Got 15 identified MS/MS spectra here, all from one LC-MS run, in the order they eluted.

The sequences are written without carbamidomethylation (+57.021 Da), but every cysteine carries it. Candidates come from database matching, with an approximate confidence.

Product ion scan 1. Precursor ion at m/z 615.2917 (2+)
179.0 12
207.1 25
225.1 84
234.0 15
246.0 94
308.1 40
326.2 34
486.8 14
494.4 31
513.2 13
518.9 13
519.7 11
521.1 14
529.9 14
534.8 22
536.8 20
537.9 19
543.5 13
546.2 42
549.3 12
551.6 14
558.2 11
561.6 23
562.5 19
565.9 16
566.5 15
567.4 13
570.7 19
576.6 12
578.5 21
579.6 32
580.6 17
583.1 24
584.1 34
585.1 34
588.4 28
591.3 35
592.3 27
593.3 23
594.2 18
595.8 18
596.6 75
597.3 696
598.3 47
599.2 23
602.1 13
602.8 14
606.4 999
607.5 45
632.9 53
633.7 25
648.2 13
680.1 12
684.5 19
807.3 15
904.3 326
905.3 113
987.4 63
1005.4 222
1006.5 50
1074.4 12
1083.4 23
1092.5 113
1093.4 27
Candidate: HSTPSSSPSSQK - 0.99
Mods: none; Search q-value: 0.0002
Annotation:
207.1 → b2-H2O
225.1 → b2
308.1 → b3-H2O
326.2 → b3
546.2 → y5
597.3 → b6
598.3 → b6 13C
606.4 → precursor-H2O^2
904.3 → y9
905.3 → y9 13C
987.4 → y10-H2O
1005.4 → y10
1006.5 → y10 13C
1083.4 → b11
1092.5 → y11
1093.4 → y11 13C

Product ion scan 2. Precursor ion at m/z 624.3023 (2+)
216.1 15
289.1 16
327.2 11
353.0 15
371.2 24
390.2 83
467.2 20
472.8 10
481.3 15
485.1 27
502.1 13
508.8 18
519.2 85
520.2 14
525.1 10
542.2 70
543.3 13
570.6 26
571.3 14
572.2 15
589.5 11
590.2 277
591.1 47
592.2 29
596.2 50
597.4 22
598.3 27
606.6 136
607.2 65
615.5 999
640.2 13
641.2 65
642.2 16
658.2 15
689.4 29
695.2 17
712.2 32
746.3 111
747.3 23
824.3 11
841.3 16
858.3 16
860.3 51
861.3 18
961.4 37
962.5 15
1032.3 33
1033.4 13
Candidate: QSATNGVAETNR - 0.99
Mods: none; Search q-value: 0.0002
Annotation:
289.1 → y2
371.2 → b4-NH3
390.2 → y3
485.1 → b5-NH3
519.2 → y4
520.2 → y4 13C
542.2 → b6-NH3
543.3 → b6-NH3 13C
590.2 → y5
591.1 → y5 13C
615.5 → precursor-H2O^2
641.2 → b7-NH3
642.2 → b7-NH3 13C
689.4 → y6
712.2 → b8-NH3
746.3 → y7
747.3 → y7 13C
860.3 → y8
861.3 → y8 13C
961.4 → y9
962.5 → y9 13C
1032.3 → y10
1033.4 → y10 13C

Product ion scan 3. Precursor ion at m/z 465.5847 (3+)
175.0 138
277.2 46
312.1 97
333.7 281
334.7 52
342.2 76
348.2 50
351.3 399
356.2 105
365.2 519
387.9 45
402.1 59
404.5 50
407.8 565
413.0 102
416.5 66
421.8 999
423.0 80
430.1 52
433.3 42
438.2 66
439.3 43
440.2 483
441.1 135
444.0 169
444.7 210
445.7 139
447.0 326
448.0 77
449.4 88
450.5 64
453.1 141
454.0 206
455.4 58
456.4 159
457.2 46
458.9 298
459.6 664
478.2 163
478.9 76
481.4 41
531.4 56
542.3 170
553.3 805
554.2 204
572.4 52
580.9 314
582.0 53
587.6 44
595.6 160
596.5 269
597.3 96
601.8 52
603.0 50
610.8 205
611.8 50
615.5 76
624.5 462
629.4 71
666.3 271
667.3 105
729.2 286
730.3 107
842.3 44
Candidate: FSNRSHLLQHR - 0.99
Mods: none; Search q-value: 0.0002
Annotation:
175.0 → y1
312.1 → y2
333.7 → y5^2
365.2 → b6^2
407.8 → b10^3
421.8 → b7^2
440.2 → y3
441.1 → y3 13C
459.6 → precursor-H2O^3
478.2 → b8^2
542.3 → b9^2
553.3 → y4
554.2 → y4 13C
580.9 → y9^2
610.8 → b10^2
624.5 → y10^2
666.3 → y5
667.3 → y5 13C
729.2 → b6
730.3 → b6 13C
842.3 → b7

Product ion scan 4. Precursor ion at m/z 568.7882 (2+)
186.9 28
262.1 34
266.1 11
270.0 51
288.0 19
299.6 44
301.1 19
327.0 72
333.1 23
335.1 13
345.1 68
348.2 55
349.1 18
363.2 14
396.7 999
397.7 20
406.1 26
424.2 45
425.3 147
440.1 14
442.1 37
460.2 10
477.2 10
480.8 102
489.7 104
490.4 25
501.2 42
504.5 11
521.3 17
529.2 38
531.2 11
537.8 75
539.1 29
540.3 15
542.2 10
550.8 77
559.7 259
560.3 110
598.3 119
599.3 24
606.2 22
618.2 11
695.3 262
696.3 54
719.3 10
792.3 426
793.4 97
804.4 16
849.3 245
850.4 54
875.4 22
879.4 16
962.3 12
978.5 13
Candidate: GTEGPPPPAASR - 0.99
Mods: none; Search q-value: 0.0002
Annotation:
262.1 → y2
270.0 → b3-H2O
299.6 → y6^2
327.0 → b4-H2O
333.1 → y3
345.1 → b4
348.2 → y7^2
396.7 → y8^2
424.2 → b5-H2O
425.3 → y9^2
442.1 → b5
480.8 → y10-H2O^2
489.7 → y10^2
501.2 → y5
539.1 → b6
559.7 → precursor-H2O^2
598.3 → y6
599.3 → y6 13C
695.3 → y7
696.3 → y7 13C
792.3 → y8
793.4 → y8 13C
804.4 → b9
849.3 → y9
850.4 → y9 13C
875.4 → b10

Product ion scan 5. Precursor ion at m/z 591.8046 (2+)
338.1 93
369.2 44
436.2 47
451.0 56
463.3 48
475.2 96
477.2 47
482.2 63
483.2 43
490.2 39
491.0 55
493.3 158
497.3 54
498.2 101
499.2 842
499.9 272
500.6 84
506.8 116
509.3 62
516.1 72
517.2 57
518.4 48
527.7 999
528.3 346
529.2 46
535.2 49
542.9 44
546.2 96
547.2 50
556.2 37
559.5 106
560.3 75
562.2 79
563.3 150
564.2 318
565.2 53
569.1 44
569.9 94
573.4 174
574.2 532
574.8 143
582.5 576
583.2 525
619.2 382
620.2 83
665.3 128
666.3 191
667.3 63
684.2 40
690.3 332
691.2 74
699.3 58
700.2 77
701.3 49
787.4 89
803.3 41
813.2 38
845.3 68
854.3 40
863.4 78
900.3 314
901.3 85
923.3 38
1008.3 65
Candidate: GAGPPLAGSHYR - 0.99
Mods: none; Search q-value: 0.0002
Annotation:
338.1 → y2
475.2 → y3
493.3 → b6
499.2 → y9^2
527.7 → y10^2
546.2 → b7-H2O
562.2 → y4
563.3 → y11^2
564.2 → b7
565.2 → b7 13C
582.5 → precursor-H2O^2
619.2 → y5
620.2 → y5 13C
690.3 → y6
691.2 → y6 13C
803.3 → y7
845.3 → b10
900.3 → y8
901.3 → y8 13C

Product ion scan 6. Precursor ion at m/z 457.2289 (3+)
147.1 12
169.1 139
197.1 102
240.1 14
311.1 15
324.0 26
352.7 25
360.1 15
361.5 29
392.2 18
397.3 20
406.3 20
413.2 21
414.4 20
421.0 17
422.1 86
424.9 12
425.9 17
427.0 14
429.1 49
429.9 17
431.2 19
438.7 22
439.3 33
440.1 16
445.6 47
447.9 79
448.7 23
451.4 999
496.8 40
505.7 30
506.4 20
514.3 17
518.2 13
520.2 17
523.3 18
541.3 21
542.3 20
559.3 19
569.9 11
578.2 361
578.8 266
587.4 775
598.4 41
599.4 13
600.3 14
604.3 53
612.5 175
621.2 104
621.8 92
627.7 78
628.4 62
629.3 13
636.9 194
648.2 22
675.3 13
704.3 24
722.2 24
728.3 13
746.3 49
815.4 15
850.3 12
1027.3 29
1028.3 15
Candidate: PVYCKYQFHK - 0.99
Mods: only the fixed ones; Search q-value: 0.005
Annotation:
169.1 → a2
197.1 → b2
361.5 → y5^2
397.3 → b6-H2O^2
406.3 → b6^2
413.2 → y3-H2O
451.4 → precursor-H2O^3
505.7 → y7^2
541.3 → y4-H2O
587.4 → y8^2
612.5 → b9^2
636.9 → y9^2
648.2 → b5
722.2 → y5

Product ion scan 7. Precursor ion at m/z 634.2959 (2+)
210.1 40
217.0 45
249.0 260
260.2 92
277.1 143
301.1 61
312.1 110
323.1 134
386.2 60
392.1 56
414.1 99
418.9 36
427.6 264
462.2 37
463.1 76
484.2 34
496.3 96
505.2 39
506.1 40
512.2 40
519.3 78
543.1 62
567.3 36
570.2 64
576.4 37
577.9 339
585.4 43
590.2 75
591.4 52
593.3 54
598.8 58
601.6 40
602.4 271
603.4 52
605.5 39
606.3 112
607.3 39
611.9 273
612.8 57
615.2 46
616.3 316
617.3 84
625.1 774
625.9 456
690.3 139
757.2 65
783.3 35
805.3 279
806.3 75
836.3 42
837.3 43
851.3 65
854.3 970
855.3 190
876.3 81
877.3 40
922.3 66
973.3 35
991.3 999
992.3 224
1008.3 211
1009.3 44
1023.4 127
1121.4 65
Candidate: LYDADGNGSIDK - 0.98
Mods: none; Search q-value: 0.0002
Annotation:
249.0 → a2
277.1 → b2
392.1 → b3
462.2 → y4
463.1 → b4
496.3 → y10^2
519.3 → y5
577.9 → y11^2
615.2 → y6-H2O
625.1 → precursor-H2O^2
690.3 → y7
805.3 → y8
806.3 → b8
876.3 → y9
877.3 → y9 13C
973.3 → y10-H2O
991.3 → y10
992.3 → y10 13C
1121.4 → b11

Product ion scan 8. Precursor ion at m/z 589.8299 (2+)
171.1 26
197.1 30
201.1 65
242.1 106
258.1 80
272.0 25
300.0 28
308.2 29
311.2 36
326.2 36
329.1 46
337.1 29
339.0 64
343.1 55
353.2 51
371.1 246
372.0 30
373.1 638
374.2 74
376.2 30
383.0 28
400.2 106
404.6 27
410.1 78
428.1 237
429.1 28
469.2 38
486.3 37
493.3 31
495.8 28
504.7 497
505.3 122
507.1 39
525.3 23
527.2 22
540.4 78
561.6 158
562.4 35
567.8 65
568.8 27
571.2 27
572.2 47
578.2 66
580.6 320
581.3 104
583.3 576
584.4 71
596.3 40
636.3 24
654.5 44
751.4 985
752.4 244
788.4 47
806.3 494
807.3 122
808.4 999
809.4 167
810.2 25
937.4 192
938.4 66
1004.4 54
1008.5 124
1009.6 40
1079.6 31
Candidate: VAAEGPAPLPTR - 0.99
Mods: none; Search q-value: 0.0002
Annotation:
171.1 → b2
242.1 → b3
258.1 → y2-H2O
343.1 → a4
353.2 → b4-H2O
371.1 → b4
372.0 → b4 13C
373.1 → y3
374.2 → y3 13C
376.2 → y7^2
400.2 → a5
404.6 → y8^2
410.1 → b5-H2O
428.1 → b5
429.1 → b5 13C
486.3 → y4
504.7 → y10^2
507.1 → b6-H2O
525.3 → b6
540.4 → y11^2
578.2 → b7-H2O
580.6 → precursor-H2O^2
583.3 → y5
584.4 → y5 13C
596.3 → b7
636.3 → y6-H2O
751.4 → y7
752.4 → y7 13C
788.4 → b9-H2O
806.3 → b9
807.3 → b9 13C
808.4 → y8
809.4 → y8 13C
937.4 → y9
938.4 → y9 13C
1004.4 → b11
1008.5 → y10
1009.6 → y10 13C
1079.6 → y11

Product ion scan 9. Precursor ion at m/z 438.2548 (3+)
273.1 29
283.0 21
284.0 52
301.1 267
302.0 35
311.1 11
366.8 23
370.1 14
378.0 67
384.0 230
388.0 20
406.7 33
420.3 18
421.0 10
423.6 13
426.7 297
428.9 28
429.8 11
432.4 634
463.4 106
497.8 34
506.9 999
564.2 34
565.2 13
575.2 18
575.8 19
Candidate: YHSIVTLPRAR - 0.90
Mods: none; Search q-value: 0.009
Annotation:
273.1 → a2
283.0 → b2-H2O
301.1 → b2
384.0 → y10^3
406.7 → y7^2
432.4 → precursor-H2O^3
463.4 → y8^2
506.9 → y9^2

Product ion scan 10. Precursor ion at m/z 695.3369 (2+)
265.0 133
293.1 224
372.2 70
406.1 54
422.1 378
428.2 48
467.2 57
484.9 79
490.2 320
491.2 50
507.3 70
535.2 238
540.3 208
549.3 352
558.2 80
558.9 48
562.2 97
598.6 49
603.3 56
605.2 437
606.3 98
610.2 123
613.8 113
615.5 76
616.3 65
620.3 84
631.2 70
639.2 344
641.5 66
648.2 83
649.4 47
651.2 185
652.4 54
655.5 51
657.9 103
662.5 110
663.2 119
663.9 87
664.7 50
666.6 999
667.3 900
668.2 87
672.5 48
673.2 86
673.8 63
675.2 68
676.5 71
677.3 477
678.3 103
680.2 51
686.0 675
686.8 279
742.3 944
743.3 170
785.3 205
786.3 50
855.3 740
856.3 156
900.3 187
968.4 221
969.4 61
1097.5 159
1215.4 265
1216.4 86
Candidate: YEEILHDSLDR - 0.99
Mods: none; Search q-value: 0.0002
Annotation:
265.0 → a2
293.1 → b2
422.1 → b3
428.2 → y7^2
484.9 → y8^2
490.2 → y4
491.2 → y4 13C
507.3 → a4
535.2 → b4
540.3 → y9-H2O^2
549.3 → y9^2
605.2 → y5
606.3 → y5 13C
613.8 → y10^2
620.3 → a5
631.2 → b5-NH3
648.2 → b5
686.0 → precursor-H2O^2
742.3 → y6
743.3 → y6 13C
785.3 → b6
786.3 → b6 13C
855.3 → y7
856.3 → y7 13C
900.3 → b7
968.4 → y8
1097.5 → y9
1215.4 → b10
1216.4 → b10 13C

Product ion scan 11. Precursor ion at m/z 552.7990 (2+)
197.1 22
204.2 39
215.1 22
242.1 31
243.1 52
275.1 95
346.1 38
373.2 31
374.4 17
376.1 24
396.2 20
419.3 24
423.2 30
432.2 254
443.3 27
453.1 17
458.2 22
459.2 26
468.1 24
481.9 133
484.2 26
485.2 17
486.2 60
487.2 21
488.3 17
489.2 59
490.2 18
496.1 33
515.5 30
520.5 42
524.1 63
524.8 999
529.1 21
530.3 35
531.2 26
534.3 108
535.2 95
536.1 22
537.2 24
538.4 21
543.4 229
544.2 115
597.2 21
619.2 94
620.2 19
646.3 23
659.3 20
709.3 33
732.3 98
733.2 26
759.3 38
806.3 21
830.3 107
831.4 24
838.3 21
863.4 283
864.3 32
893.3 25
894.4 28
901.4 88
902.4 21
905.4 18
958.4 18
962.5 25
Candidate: AAVMLCLAAGK - 0.99
Mods: only the fixed ones; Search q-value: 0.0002
Annotation:
204.2 → y2
242.1 → b3
275.1 → y3
346.1 → y4
373.2 → b4
432.2 → y8^2
458.2 → a5
459.2 → y5
468.1 → b5-H2O
481.9 → y9^2
486.2 → b5
487.2 → b5 13C
619.2 → y6
620.2 → y6 13C
646.3 → b6
732.3 → y7
733.2 → y7 13C
759.3 → b7
830.3 → b8
831.4 → b8 13C
863.4 → y8
864.3 → y8 13C
901.4 → b9
902.4 → b9 13C
958.4 → b10
962.5 → y9

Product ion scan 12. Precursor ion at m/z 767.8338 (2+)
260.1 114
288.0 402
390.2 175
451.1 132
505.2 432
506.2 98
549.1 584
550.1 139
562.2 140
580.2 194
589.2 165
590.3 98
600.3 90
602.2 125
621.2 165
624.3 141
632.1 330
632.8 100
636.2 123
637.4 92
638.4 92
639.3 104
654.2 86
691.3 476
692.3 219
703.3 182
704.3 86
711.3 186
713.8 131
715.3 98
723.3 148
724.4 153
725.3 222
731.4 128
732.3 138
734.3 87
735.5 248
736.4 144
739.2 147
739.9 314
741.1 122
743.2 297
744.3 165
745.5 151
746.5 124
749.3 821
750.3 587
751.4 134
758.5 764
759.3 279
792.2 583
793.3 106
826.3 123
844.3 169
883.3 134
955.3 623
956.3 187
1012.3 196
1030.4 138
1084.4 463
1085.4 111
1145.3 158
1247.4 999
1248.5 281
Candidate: TWYEYTWDSQR - 0.99
Mods: none; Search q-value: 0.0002
Annotation:
260.1 → a2
288.0 → b2
390.2 → y3
451.1 → b3
505.2 → y4
506.2 → y4 13C
562.2 → b4-H2O
580.2 → b4
624.3 → y9^2
691.3 → y5
692.3 → y5 13C
725.3 → b5-H2O
743.2 → b5
744.3 → b5 13C
758.5 → precursor-H2O^2
792.2 → y6
793.3 → y6 13C
826.3 → b6-H2O
844.3 → b6
955.3 → y7
956.3 → y7 13C
1012.3 → b7-H2O
1030.4 → b7
1084.4 → y8
1085.4 → y8 13C
1145.3 → b8
1247.4 → y9
1248.5 → y9 13C

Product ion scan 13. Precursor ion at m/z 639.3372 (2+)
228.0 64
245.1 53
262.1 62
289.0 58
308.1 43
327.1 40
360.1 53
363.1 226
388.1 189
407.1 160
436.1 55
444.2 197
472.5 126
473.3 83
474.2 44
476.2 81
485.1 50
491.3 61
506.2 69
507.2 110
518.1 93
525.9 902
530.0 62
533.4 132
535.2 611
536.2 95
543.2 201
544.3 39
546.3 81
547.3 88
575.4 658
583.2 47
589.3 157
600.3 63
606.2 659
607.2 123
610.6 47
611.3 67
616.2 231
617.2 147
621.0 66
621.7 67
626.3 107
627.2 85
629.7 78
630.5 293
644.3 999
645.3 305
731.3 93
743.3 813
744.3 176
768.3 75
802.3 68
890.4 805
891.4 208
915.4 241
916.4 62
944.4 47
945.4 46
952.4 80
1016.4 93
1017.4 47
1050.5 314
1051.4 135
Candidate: GAVCFVPALTSR - 0.99
Mods: only the fixed ones; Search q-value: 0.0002
Annotation:
228.0 → b3
245.1 → y2-NH3
262.1 → y2
360.1 → a4
363.1 → y3
388.1 → b4
476.2 → y4
507.2 → a5
518.1 → b5-NH3
525.9 → y9^2
535.2 → b5
536.2 → b5 13C
547.3 → y5
575.4 → y10^2
616.2 → b6-H2O
626.3 → y6-H2O
630.5 → precursor-H2O^2
644.3 → y6
645.3 → y6 13C
731.3 → b7
743.3 → y7
744.3 → y7 13C
802.3 → b8
890.4 → y8
891.4 → y8 13C
915.4 → b9
916.4 → b9 13C
1016.4 → b10
1017.4 → b10 13C
1050.5 → y9
1051.4 → y9 13C

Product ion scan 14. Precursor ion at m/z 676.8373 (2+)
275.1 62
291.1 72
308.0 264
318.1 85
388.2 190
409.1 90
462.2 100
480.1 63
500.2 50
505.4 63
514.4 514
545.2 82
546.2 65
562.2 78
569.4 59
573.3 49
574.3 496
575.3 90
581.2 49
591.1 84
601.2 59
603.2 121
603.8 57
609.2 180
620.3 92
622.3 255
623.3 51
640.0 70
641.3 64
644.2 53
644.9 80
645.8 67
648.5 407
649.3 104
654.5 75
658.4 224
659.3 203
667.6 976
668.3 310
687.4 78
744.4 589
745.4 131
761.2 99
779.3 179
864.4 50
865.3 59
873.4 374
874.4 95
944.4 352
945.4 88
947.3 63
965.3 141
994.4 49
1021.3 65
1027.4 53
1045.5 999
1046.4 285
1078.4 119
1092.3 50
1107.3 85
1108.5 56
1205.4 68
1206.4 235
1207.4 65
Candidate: FCTAEGLWLQK - 0.99
Mods: only the fixed ones; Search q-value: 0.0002
Annotation:
275.1 → y2
308.0 → b2
388.2 → y3
409.1 → b3
462.2 → b4-H2O
480.1 → b4
514.4 → y9-H2O^2
574.3 → y4
575.3 → y4 13C
581.2 → a5
591.1 → b5-H2O
603.2 → y10^2
609.2 → b5
667.6 → precursor-H2O^2
687.4 → y5
744.4 → y6
745.4 → y6 13C
761.2 → b7-H2O
779.3 → b7
873.4 → y7
874.4 → y7 13C
944.4 → y8
945.4 → y8 13C
947.3 → b8-H2O
965.3 → b8
1027.4 → y9-H2O
1045.5 → y9
1046.4 → y9 13C
1078.4 → b9
1206.4 → b10
1207.4 → b10 13C

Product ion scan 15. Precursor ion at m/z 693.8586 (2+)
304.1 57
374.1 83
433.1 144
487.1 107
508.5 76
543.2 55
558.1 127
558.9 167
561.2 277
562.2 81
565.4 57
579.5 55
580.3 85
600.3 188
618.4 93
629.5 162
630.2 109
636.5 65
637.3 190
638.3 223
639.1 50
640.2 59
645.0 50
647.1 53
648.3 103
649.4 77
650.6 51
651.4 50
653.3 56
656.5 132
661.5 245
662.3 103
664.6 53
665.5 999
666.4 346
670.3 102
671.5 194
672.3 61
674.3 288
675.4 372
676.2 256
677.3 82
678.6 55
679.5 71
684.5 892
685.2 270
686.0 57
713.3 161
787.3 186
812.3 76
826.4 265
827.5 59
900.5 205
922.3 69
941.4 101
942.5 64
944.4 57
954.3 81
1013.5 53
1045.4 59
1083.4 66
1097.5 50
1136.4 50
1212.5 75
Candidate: DEEILLLQEER - 0.99
Mods: none; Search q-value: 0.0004
Annotation:
304.1 → y2
374.1 → b3
433.1 → y3
487.1 → b4
543.2 → y4-H2O
561.2 → y4
562.2 → y4 13C
600.3 → b5
636.5 → y10^2
674.3 → y5
684.5 → precursor-H2O^2
713.3 → b6
787.3 → y6
826.4 → b7
827.5 → b7 13C
900.5 → y7
954.3 → b8
1013.5 → y8
1083.4 → b9
1212.5 → b10

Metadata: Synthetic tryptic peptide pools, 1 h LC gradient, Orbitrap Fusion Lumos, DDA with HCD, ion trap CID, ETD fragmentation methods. The peptide ions were fragmented by CID. Fragment masses are of low resolution, good to about 0.5 m/z. The peptides are synthetic standards.